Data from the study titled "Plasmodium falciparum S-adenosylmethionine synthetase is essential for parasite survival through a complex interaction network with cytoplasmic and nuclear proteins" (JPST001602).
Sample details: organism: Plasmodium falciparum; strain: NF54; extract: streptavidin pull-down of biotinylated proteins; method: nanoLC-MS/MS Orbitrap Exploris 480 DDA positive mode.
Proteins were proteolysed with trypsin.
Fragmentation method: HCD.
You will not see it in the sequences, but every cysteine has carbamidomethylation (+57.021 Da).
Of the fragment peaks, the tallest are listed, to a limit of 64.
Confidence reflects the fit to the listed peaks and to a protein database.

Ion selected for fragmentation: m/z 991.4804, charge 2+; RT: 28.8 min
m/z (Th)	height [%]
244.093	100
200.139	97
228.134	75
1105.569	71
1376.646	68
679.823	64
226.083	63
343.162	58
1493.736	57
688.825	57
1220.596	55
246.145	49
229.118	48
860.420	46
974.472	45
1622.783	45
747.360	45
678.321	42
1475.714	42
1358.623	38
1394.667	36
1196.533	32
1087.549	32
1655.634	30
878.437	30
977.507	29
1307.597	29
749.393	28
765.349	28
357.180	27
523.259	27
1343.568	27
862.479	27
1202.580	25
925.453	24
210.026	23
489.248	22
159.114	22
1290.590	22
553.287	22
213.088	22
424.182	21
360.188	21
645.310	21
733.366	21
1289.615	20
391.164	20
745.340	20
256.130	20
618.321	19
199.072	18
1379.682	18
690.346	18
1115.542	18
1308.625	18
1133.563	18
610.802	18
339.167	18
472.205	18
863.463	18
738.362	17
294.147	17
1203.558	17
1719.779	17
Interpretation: ENPTVHSLNIDSSVENLN 0.99
PTMs: none; Chemical formula: C82H132N24O33; Calculated monoisotopic mass: 1980.9389 Da; Precursor mass error: +3.7 ppm; Bonds covered: 11 of 17; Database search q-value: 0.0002
Peaks accounted for: b2-18 226.08 | y2-18 228.13 | y2-17 229.12 | b2 244.09 | y2 246.15 | int(ENL-18) 339.17 | y3-17 343.16 | int(ENL) 357.18 | y3 360.19 | b4-18 424.18 | y4-17 472.21 | b5-18 523.26 | b10(2+) 553.29 | b11(2+) 610.80 | b12-18(2+) 645.31 | b6 678.32 | b13-18(2+) 688.83 | b14-18(2+) 738.36 | y7-17 745.34 | b14(2+) 747.36 | b7 765.35 | b8-18 860.42 | b8 878.44 | b17(2+) 925.45 | b9-18 974.47 | b10-18 1087.55 | b10 1105.57 | b11-18 1202.58 | b11-17 1203.56 | b11 1220.60 | b12-18 1289.62 | b12-17 1290.59 | b13-18 1376.65 | b13 1394.67 | b14-18 1475.71 | b14 1493.74 | b15 1622.78 | b16-17 1719.78